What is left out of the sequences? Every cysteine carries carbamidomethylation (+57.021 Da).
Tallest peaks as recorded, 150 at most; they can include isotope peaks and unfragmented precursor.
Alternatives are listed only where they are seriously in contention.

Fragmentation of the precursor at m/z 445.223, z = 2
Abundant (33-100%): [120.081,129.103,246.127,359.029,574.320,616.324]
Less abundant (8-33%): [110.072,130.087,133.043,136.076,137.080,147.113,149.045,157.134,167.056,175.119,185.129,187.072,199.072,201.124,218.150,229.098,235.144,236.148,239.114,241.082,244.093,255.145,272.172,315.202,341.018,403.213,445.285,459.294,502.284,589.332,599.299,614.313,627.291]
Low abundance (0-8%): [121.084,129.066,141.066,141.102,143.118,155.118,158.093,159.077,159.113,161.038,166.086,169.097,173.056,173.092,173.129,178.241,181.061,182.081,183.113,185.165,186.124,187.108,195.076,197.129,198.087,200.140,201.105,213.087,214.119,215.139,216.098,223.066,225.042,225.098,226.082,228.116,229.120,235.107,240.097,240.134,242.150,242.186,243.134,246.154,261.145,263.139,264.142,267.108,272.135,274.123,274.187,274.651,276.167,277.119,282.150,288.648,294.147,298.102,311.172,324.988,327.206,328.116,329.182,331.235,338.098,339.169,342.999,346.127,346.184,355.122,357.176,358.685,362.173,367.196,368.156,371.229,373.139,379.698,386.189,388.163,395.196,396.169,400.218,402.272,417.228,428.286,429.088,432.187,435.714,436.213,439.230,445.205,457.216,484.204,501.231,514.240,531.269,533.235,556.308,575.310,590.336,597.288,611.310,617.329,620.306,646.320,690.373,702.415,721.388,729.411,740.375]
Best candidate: CINVMPR, confident
Modified residues: only the fixed ones
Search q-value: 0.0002
Termini: one end was not made by the enzyme
Order not fixed by the main ion series: none
Interpreted peaks:
a1: 133.043
y1-NH3: 158.093
y1: 175.119
y4-NH3^2+: 243.134
a2: 246.127
y2-NH3: 255.145
y2: 272.172
b2: 274.123
y3-NH3: 386.189
b3: 388.163
y3: 403.213
precursor-H2O^2+: 436.213
y4: 502.284
y5-NH3: 599.299
y5: 616.324
y5 iso1: 617.329
y6: 729.411

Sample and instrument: The biological material was derived from Moorella thermoacetica ATCC 39073. enzyme=trypsin. Run on Orbitrap Fusion Lumos, fragmented with HCD.